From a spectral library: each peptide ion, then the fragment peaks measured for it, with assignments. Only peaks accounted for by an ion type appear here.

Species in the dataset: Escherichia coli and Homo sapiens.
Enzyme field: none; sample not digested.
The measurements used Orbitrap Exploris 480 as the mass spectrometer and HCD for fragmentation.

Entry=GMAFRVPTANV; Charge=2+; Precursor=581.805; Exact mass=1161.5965
MZ=118.087 rel=245 id=y1
MZ=120.081 rel=999 id=immonium F
MZ=161.075 rel=842 id=a2
MZ=171.113 rel=146 id=internal-PT-28
MZ=173.093 rel=198 id=internal-TA
MZ=181.097 rel=94 id=internal-PT-18
MZ=186.088 rel=205 id=internal-AN
MZ=189.070 rel=517 id=b2
MZ=197.128 rel=102 id=internal-VP
MZ=199.108 rel=132 id=internal-PT
MZ=215.104 rel=392 id=y2-17
MZ=232.130 rel=423 id=y2
MZ=260.107 rel=185 id=b3
MZ=384.187 rel=112 id=internal-PTAN
MZ=501.268 rel=238 id=y5
MZ=563.276 rel=528 id=b5
MZ=634.351 rel=328 id=a6
MZ=662.346 rel=442 id=b6
MZ=756.440 rel=168 id=y7
MZ=832.453 rel=136 id=a8
MZ=842.436 rel=143 id=b8-18
MZ=860.449 rel=313 id=b8
MZ=886.483 rel=94 id=y8-17
MZ=903.495 rel=673 id=a9
MZ=931.484 rel=542 id=b9
MZ=957.520 rel=182 id=y9-17
MZ=974.542 rel=493 id=y9
MZ=1045.529 rel=277 id=b10
Confidence: 99%